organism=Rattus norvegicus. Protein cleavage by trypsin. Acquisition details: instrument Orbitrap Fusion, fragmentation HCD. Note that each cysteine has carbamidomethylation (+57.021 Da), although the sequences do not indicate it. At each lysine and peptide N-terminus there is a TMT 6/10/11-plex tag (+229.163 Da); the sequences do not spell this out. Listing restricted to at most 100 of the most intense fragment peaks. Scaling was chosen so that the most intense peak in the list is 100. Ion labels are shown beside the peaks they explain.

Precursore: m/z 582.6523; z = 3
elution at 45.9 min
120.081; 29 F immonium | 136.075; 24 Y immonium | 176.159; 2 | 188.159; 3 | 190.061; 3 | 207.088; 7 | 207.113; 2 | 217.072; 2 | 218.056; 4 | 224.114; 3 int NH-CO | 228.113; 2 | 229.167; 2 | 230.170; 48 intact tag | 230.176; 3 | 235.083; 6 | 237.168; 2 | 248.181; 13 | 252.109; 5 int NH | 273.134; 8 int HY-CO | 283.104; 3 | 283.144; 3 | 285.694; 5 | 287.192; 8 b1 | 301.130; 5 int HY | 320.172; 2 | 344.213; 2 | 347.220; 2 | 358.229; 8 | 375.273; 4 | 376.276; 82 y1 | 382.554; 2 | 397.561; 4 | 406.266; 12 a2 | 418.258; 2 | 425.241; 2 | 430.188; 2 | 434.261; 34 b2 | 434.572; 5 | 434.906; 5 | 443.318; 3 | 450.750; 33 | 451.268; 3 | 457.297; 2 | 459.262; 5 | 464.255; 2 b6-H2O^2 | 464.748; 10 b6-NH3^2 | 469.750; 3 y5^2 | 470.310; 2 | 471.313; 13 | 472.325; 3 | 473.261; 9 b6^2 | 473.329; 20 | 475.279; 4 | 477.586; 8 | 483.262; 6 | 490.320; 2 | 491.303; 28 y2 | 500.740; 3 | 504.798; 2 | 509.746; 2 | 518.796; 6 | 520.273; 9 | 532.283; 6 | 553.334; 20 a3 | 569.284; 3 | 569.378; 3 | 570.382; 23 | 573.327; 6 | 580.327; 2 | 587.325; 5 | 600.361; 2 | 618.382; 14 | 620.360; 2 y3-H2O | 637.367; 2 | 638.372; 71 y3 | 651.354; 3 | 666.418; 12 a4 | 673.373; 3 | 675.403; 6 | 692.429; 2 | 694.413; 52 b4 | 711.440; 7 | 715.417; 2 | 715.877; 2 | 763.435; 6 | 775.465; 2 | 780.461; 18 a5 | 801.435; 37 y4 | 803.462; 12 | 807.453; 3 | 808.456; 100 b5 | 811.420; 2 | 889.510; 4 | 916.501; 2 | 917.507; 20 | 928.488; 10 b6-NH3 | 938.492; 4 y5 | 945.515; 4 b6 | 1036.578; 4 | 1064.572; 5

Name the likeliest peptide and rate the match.
1. GFFLNHYFDK (0.99)
Further peaks fit a co-eluting peptide: QIFGQNFIPPK [z=3] - 471.313 b2, 473.329 y2, 570.382 y3, 618.382 b3, 675.403 b4, 803.462 b5, 917.507 b6, 1064.572 b7